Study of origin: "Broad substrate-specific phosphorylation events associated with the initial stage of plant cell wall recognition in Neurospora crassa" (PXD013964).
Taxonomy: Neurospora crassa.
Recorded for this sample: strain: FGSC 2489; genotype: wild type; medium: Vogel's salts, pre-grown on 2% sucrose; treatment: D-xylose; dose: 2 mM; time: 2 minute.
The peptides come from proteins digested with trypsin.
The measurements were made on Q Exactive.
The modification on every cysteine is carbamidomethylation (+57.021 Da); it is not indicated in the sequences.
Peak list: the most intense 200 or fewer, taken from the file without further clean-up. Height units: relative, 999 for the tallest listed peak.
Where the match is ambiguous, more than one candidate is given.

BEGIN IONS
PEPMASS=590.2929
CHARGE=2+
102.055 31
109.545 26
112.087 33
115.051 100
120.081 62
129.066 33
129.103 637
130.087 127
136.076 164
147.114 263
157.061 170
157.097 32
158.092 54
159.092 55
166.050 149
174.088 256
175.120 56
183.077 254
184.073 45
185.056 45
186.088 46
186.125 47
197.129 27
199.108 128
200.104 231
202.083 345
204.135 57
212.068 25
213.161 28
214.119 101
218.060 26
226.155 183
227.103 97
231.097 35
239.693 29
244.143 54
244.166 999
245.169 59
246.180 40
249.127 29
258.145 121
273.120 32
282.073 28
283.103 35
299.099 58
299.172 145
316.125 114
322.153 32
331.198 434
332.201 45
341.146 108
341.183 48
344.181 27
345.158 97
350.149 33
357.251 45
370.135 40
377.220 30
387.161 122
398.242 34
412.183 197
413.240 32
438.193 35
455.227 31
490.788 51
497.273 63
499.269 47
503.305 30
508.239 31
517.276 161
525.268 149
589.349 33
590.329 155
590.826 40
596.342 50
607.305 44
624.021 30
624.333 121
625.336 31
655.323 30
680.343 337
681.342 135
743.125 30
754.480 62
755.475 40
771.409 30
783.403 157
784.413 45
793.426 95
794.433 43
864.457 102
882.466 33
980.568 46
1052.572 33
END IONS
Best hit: NSNAIYWSPK (99%)
Mods: none | Formula: C54H78N14O16 | Monoisotopic mass: 1178.5720 Da | Mass error: -0.7 ppm | Backbone bonds with an ion: 8 of 9 | Protein match: Eukaryotic translation initiation factor 3 subunit B (prt-1, Q7S464) | Protein positions: 524-533
Matched peaks: 129.103 (y1-H2O); 130.087 (y1-NH3); 136.076 (immonium Y); 147.114 (y1); 158.092 (internal NA-CO); 159.092 (immonium W); 174.088 (a2); 184.073 (b2-H2O); 185.056 (b2-NH3); 186.088 (internal NA); 202.083 (b2); 226.155 (y2-H2O); 244.166 (y2); 245.169 (y2 isotope); 273.120 (internal SNA); 299.099 (b3-NH3); 299.172 (internal NAI); 316.125 (b3); 322.153 (internal YW-CO); 331.198 (y3); 332.201 (y3 isotope); 350.149 (internal YW); 370.135 (b4-NH3); 387.161 (b4); 499.269 (y4-H2O); 517.276 (y4); 680.343 (y5); 681.342 (y5 isotope); 793.426 (y6); 794.433 (y6 isotope); 864.457 (y7)